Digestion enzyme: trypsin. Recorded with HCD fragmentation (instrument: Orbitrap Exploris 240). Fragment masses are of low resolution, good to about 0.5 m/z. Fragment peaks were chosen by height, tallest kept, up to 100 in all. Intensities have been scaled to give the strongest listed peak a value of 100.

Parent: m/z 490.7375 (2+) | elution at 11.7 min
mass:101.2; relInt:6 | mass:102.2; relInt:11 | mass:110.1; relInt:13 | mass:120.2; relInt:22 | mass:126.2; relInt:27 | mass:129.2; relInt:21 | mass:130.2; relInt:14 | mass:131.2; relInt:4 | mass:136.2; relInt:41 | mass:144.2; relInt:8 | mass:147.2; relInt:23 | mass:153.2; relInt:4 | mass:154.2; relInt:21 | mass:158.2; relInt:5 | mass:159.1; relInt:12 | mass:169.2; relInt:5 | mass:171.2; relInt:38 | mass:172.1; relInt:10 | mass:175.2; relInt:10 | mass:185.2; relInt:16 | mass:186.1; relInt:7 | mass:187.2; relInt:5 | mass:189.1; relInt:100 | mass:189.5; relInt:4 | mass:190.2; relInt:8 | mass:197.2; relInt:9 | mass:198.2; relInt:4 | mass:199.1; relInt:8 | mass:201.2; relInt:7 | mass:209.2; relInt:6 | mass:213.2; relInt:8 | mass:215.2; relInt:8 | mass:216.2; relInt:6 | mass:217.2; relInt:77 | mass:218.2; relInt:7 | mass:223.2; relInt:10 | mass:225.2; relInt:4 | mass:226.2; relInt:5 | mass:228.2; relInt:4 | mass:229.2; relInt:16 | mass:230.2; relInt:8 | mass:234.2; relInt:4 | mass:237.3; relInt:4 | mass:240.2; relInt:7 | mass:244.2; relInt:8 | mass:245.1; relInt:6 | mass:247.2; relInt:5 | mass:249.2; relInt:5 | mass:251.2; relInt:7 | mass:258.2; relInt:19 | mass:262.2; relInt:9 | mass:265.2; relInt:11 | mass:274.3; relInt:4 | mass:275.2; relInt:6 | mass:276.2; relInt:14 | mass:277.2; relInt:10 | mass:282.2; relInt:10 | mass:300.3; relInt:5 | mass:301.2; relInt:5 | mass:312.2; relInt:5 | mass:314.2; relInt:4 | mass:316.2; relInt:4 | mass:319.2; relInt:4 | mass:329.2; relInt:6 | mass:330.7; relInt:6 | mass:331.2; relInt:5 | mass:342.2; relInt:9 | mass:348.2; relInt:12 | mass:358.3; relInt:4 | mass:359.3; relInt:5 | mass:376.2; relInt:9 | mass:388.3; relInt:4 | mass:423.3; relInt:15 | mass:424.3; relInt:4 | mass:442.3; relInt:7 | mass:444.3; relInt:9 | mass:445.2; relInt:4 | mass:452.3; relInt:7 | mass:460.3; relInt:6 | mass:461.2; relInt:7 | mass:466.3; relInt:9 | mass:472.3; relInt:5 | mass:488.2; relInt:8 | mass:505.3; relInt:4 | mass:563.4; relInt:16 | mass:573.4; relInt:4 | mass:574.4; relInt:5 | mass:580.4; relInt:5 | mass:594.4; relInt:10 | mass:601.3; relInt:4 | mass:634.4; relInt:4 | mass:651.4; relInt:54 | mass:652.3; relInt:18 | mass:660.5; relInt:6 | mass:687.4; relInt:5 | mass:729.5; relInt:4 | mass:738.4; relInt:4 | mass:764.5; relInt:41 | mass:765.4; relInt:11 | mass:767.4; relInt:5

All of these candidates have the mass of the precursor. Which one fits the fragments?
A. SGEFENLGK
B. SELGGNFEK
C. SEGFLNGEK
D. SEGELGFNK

Best fit: B
Tally of matched b and y ions: 3 for A, 8 for B, 5 for C and 5 for D.

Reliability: 0.99
Marked peaks: 189.1 a2; 217.2 b2; 651.4 y6; 764.5 y7; 147.2 y1; 120.2 imm. F; 129.2 y1-18; 258.2 y2-18; 652.3 y6 M+1; 423.3 y3; 276.2 y2; 765.4 y7 M+1; 594.4 y5; 444.3 b5; 199.1 b2-18; 687.4 b7-18; 312.2 b3-18; 424.3 y3 M+1; 634.4 y6-17